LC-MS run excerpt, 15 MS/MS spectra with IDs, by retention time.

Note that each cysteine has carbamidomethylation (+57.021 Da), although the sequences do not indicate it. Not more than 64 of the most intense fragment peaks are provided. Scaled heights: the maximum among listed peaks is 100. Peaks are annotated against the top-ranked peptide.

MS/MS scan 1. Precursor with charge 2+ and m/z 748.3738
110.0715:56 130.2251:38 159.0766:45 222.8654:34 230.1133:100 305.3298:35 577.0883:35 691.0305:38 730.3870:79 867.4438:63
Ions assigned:
110.0715 → imm(H)
159.0766 → b(2)
230.1133 → b(3)
730.3870 → y(7)
867.4438 → y(8)
Suggested sequence: TGAVYHHGATQTPR
Estimated probability: 90%
Modified residues: none

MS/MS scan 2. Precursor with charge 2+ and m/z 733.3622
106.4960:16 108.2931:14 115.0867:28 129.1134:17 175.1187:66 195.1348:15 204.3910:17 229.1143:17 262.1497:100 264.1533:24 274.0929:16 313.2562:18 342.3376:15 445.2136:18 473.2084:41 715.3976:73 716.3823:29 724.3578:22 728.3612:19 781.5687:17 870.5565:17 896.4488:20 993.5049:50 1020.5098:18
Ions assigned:
129.1134 → imm(R)
175.1187 → y(1)
262.1497 → y(2)
445.2136 → a(5)
473.2084 → b(5)
724.3578 → parent-H2O²⁺
728.3612 → y(8)
896.4488 → y(10)
993.5049 → y(11)
Suggested sequence: GGSDRPPAPGASGPSR
Estimated probability: 90%
Modified residues: none

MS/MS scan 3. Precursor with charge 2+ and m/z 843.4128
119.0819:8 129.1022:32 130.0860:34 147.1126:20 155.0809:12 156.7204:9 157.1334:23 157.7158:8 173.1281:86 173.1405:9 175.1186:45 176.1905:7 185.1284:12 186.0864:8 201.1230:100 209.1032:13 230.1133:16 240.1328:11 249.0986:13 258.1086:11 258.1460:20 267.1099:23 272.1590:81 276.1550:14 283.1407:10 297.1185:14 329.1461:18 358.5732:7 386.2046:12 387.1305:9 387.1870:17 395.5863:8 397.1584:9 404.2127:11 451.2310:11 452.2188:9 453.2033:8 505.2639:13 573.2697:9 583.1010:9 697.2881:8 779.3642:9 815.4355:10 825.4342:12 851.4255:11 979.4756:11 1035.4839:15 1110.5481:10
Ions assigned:
129.1022 → y(1)-H2O
130.0860 → y(1)-NH3
147.1126 → y(1)
157.1334 → int. LA-CO
173.1281 → a(2)
185.1284 → int. LA
201.1230 → b(2)
209.1032 → int. HA
230.1133 → int. TQ
249.0986 → int. EH-H2O
258.1086 → int. EQ
258.1460 → y(2)-H2O
267.1099 → int. EH
272.1590 → b(3)
276.1550 → y(2)
329.1461 → int. AEQ
386.2046 → y(3)-H2O
387.1870 → y(3)-NH3
404.2127 → y(3)
451.2310 → int. AIEH
505.2639 → y(4)
851.4255 → b(8)
979.4756 → b(9)
1035.4839 → y(9)
Suggested sequence: SLAIEHAEQMATQEK
Estimated probability: 99%
Modified residues: none

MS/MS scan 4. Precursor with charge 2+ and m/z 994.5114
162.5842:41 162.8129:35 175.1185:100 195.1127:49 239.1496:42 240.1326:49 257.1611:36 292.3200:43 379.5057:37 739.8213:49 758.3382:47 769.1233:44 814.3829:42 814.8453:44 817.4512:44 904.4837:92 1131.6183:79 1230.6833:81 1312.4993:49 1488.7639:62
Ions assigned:
175.1185 → y(1)
239.1496 → b(2)-H2O
240.1326 → b(2)-NH3
257.1611 → b(2)
758.3382 → b(6)
817.4512 → y(7)
904.4837 → y(8)
1131.6183 → y(10)
1230.6833 → y(11)
1488.7639 → y(13)
Suggested sequence: KQQDEEVNLSTAIQTQR
Estimated probability: 90%
Modified residues: none

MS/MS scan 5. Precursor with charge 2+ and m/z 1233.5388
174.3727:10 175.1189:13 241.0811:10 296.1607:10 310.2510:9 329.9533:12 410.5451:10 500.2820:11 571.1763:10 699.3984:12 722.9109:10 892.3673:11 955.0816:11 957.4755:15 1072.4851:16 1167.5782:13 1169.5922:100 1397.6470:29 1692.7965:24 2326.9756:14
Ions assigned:
175.1189 → y(1)
296.1607 → int. PPT
500.2820 → y(4)
957.4755 → y(9)
1072.4851 → y(10)
1397.6470 → y(13)
1692.7965 → y(16)
Suggested sequence: AEEGEEEPPTPLDDEEGAAPVER
Estimated probability: 90%
Modified residues: none

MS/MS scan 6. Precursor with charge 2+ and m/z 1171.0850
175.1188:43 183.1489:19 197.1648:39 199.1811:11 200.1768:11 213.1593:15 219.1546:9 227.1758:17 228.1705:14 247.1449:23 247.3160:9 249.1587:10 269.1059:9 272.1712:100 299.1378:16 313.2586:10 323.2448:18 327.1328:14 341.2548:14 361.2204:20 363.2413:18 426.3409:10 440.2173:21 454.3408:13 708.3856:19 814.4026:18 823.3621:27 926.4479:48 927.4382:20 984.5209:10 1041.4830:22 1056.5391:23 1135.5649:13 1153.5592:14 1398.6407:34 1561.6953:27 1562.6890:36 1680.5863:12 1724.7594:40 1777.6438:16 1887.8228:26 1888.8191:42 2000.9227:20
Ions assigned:
175.1188 → y(1)
199.1811 → int. IL-CO
200.1768 → a(2)
213.1593 → int. VI
227.1758 → int. IL
228.1705 → b(2)
269.1059 → int. MH
272.1712 → y(2)
299.1378 → int. YY-CO
313.2586 → a(3)
323.2448 → b(3)-H2O
327.1328 → int. YY
341.2548 → b(3)
426.3409 → a(4)
440.2173 → int. LYY
454.3408 → b(4)
708.3856 → y(6)
926.4479 → y(8)
1041.4830 → y(9)
1398.6407 → y(12)
1561.6953 → y(13)
1562.6890 → y(13) isotope
1724.7594 → y(14)
1887.8228 → y(15)
1888.8191 → y(15) isotope
2000.9227 → y(16)
Suggested sequence: KVILYYYLEDDSMHVAEPR
Estimated probability: 99%
Modified residues: none

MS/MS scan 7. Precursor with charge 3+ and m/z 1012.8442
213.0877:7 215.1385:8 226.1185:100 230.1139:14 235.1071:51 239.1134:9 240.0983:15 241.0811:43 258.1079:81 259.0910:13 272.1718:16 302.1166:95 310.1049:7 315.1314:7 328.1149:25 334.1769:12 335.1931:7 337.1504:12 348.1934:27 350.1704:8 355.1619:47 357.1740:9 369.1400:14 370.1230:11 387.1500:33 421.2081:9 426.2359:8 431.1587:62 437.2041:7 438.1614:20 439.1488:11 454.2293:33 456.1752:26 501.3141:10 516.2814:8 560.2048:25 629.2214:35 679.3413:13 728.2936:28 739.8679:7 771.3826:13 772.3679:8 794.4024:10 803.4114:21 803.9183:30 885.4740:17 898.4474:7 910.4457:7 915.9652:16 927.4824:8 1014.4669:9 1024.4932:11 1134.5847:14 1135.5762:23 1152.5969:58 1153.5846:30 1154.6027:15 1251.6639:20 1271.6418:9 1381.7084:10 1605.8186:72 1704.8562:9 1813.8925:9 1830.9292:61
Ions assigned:
226.1185 → int. PQ
230.1139 → int. QE-CO
235.1071 → int. YA
239.1134 → int. HT
240.0983 → int. QE-H2O
241.0811 → int. EE-H2O
258.1079 → int. QE
259.0910 → int. EE
302.1166 → b(2)
334.1769 → int. VYA
335.1931 → y(3)
337.1504 → int. PQE-H2O
348.1934 → int. YAL
350.1704 → int. SVY
355.1619 → int. PQE
369.1400 → int. QEE-H2O
387.1500 → int. QEE
421.2081 → int. SVYA
431.1587 → b(3)
454.2293 → int. PQEV
560.2048 → b(4)
629.2214 → b(5)-H2O
679.3413 → int. PQPQEV
728.2936 → b(6)-H2O
771.3826 → y(7)
794.4024 → y(14)-H2O²⁺
803.4114 → y(14)²⁺
803.9183 → y(14)²⁺ isotope
915.9652 → y(16)²⁺
927.4824 → y(8)
1134.5847 → y(10)-H2O
1135.5762 → y(10)-NH3
1152.5969 → y(10)
1251.6639 → y(11)
1605.8186 → y(14)
1813.8925 → y(16)-NH3
1830.9292 → y(16)
Suggested sequence: (+42.01)-MQEESVYALIPQPQEVPQRPAMHTSK
Estimated probability: 90%
Modified residues: acetylation on the N-terminus

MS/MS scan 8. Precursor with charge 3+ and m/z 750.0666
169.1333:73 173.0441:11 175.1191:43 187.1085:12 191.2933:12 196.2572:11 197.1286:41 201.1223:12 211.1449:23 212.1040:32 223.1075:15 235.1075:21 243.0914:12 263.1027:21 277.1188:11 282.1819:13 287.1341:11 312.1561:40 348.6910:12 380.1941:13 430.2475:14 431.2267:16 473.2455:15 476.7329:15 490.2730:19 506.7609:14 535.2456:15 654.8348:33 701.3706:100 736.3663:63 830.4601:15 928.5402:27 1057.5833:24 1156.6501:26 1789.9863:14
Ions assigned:
169.1333 → a(2)
175.1191 → y(1)
197.1286 → b(2)
212.1040 → int. PN
235.1075 → int. DF-CO
263.1027 → int. DF
277.1188 → int. FE
312.1561 → int. PVD
380.1941 → int. PNPA
473.2455 → y(4)-NH3
490.2730 → y(4)
701.3706 → y(6)
928.5402 → y(8)
1057.5833 → y(9)
1156.6501 → y(10)
Suggested sequence: VPVDFEYEIVEVKPNPAFR
Estimated probability: 90%
Modified residues: none

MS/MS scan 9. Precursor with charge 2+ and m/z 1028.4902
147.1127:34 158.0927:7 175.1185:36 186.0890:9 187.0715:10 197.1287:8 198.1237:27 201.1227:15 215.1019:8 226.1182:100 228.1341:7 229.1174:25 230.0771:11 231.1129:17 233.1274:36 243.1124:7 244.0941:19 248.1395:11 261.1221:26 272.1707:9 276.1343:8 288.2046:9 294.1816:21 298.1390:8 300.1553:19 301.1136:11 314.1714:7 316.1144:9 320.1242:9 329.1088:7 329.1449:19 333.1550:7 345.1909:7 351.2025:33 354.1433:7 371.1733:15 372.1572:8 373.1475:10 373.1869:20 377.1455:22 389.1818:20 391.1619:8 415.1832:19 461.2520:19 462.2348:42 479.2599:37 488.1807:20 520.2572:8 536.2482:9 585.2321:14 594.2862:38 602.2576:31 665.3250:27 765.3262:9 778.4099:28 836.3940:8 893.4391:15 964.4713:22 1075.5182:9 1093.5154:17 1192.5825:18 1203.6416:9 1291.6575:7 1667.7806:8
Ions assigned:
147.1127 → y(1)
158.0927 → int. QG-CO
186.0890 → int. QG
187.0715 → int. AD
198.1237 → int. PQ-CO
201.1227 → int. VE-CO
215.1019 → int. DV
226.1182 → int. PQ
229.1174 → int. VE
230.0771 → int. ND
233.1274 → a(2)
243.1124 → b(2)-H2O
244.0941 → int. DQ
248.1395 → int. QF-CO
261.1221 → b(2)
276.1343 → int. QF
294.1816 → y(2)
300.1553 → int. VEA
301.1136 → int. DQG
314.1714 → int. DVV
316.1144 → int. EAD
329.1449 → int. NDV
333.1550 → int. QGF
351.2025 → y(3)
371.1733 → b(3)-H2O
372.1572 → b(3)-NH3
373.1869 → int. PQF
377.1455 → int. FND
389.1818 → b(3)
415.1832 → int. VEAD
461.2520 → y(4)-H2O
462.2348 → y(4)-NH3
479.2599 → y(4)
536.2482 → b(4)
594.2862 → y(5)
602.2576 → int. PQFND
665.3250 → y(6)
765.3262 → b(6)
778.4099 → y(7)
893.4391 → y(8)
964.4713 → y(9)
1075.5182 → y(10)-H2O
1093.5154 → y(10)
1192.5825 → y(11)
1291.6575 → y(12)
1667.7806 → y(15)
Suggested sequence: YPQFNDVVEADLADQGFK
Estimated probability: 99%
Modified residues: none

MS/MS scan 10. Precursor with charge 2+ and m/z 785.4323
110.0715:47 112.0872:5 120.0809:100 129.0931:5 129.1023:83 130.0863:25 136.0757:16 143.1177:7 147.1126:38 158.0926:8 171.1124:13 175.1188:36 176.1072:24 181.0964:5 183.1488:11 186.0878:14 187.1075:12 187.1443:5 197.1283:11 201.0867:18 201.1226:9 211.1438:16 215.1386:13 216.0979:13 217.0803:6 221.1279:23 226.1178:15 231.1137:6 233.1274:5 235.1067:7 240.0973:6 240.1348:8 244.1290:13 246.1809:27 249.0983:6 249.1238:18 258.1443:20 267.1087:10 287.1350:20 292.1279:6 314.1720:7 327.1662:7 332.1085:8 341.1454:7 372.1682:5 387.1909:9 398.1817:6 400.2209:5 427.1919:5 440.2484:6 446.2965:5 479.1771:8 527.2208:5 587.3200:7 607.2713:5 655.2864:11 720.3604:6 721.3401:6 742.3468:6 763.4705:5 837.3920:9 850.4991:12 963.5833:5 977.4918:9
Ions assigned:
120.0809 → imm(F)
129.1023 → y(1)-H2O
130.0863 → y(1)-NH3
147.1126 → y(1)
221.1279 → a(2)
231.1137 → b(2)-H2O
240.1348 → int. LSG-H2O
246.1809 → y(2)
249.1238 → b(2)
258.1443 → int. LSG
332.1085 → int. TDD
446.2965 → y(4)
479.1771 → b(4)
607.2713 → b(5)
720.3604 → b(6)
763.4705 → y(7)
850.4991 → y(8)
963.5833 → y(9)
977.4918 → b(9)
Suggested sequence: FTDDKLSGLFSIVK
Estimated probability: 99%
Modified residues: none

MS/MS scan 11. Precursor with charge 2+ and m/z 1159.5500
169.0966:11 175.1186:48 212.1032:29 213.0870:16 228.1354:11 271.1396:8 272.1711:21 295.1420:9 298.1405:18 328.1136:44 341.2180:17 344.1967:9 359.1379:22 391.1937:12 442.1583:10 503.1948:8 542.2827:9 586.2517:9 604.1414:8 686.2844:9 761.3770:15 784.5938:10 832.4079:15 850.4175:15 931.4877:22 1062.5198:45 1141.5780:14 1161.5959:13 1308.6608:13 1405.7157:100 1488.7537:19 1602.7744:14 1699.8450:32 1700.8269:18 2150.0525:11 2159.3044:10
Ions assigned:
175.1186 → y(1)
212.1032 → int. NP
213.0870 → int. PD
228.1354 → b(2)
328.1136 → int. PDD
344.1967 → int. PFV
359.1379 → int. PNM(+15.99)
391.1937 → y(3)
442.1583 → int. NPDD
761.3770 → y(6)
832.4079 → y(7)
931.4877 → y(8)
1062.5198 → y(9)
1161.5959 → y(10)
1308.6608 → y(11)
1405.7157 → y(12)
1488.7537 → y(13)-CH4SO
1699.8450 → y(15)-CH4SO
Suggested sequence: INPDDPNM(+15.99)PFVMVAIQESER
Estimated probability: 99%
Modified residues: oxidation on M8

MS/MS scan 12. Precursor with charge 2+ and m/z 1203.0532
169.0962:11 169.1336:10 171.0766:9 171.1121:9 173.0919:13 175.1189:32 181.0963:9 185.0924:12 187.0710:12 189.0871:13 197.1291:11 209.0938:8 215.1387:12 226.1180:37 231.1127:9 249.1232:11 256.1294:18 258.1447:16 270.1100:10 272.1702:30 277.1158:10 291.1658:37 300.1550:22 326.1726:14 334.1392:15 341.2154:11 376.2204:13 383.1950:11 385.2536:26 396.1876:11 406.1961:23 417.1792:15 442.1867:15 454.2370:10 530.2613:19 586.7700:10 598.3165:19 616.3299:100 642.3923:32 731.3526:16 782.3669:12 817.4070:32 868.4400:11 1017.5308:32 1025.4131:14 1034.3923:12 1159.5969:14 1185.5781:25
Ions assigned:
171.1121 → b(2)
291.1658 → y(3)
300.1550 → b(3)
326.1726 → int. DPI
334.1392 → int. GEF
383.1950 → int. PIDG
406.1961 → y(4)
530.2613 → b(5)-H2O
598.3165 → y(6)-H2O
616.3299 → y(6)
731.3526 → y(7)
Suggested sequence: IGEFTLATADDFEYTDPIDGSK
Estimated probability: 90%
Modified residues: none

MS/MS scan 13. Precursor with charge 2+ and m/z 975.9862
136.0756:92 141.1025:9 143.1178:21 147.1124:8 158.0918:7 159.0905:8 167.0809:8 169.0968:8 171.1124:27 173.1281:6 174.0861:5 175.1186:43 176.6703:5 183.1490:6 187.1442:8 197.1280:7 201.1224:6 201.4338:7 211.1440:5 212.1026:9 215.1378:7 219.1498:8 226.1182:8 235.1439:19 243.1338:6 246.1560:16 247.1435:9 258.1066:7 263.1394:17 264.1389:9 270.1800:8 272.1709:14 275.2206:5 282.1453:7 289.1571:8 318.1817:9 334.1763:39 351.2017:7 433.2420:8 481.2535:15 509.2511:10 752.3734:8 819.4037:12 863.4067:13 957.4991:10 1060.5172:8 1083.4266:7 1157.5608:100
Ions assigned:
136.0756 → imm(Y)
143.1178 → a(2)
158.0918 → y(1)-NH3
171.1124 → b(2)
175.1186 → y(1)
215.1378 → int. EL-CO
219.1498 → int. VF-CO
235.1439 → int. VY-CO
243.1338 → int. EL
246.1560 → y(2)
247.1435 → int. VF
258.1066 → int. QE
263.1394 → int. VY
282.1453 → int. PPS
334.1763 → b(3)
433.2420 → b(4)
1060.5172 → y(9)
1157.5608 → y(10)
Suggested sequence: AVYVFVDPPSMQELEAR
Estimated probability: 90%
Modified residues: none

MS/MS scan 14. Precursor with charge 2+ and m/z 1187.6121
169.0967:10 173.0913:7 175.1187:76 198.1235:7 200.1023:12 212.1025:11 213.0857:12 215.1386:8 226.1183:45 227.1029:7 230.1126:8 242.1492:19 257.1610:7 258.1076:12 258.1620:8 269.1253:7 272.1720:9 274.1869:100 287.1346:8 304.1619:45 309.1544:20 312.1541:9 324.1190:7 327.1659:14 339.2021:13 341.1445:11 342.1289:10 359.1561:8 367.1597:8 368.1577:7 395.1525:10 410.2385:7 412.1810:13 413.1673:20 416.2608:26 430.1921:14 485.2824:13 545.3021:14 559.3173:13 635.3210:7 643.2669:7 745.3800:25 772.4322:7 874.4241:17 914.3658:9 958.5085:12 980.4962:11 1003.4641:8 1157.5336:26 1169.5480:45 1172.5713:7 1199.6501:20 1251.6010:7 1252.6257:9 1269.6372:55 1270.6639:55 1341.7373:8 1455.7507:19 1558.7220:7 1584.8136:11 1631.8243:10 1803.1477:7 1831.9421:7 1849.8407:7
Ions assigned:
169.0967 → b(2)-H2O
175.1187 → y(1)
200.1023 → int. AAG
242.1492 → int. GAL
257.1610 → y(2)-NH3
274.1869 → y(2)
309.1544 → int. PQT-H2O
327.1659 → int. PQT
559.3173 → y(5)
772.4322 → y(7)
958.5085 → y(8)
1157.5336 → b(11)-H2O
1199.6501 → y(11)
1341.7373 → y(13)
1455.7507 → y(14)
1584.8136 → y(15)
Suggested sequence: VSNPQTYENAAGALWNVGLDVR
Estimated probability: 90%
Modified residues: none

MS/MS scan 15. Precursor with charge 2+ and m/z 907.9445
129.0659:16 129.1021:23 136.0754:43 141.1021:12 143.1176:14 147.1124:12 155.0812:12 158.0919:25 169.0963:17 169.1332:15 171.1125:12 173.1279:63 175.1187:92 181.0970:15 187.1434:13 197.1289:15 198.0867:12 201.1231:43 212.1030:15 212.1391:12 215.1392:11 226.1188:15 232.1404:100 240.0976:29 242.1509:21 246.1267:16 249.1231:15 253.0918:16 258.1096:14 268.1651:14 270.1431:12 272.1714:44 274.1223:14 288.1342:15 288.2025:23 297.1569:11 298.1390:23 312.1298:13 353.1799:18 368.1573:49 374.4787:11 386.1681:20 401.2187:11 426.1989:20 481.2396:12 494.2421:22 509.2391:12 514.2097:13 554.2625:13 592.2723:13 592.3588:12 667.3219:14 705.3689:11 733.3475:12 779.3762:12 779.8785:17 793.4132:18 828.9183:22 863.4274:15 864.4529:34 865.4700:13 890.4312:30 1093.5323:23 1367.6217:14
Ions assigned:
158.0919 → y(1)-NH3
173.1279 → a(2)
175.1187 → y(1)
201.1231 → b(2)
232.1404 → y(2)
481.2396 → y(9)-H2O²⁺
494.2421 → y(4)
793.4132 → y(7)
864.4529 → y(8)
1093.5323 → y(10)
Suggested sequence: SLFTCLNDASLVFDGR
Estimated probability: 90%
Modified residues: only the fixed ones

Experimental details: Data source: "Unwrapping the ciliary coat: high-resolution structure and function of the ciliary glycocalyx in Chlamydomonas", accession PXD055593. Taxonomy: Chlamydomonas reinhardtii. Experimental condition: strain: M32; genotype: wild type; material: isolated cilia. enzyme=trypsin. Peptides were fragmented with HCD and the spectra were recorded on Q Exactive HF.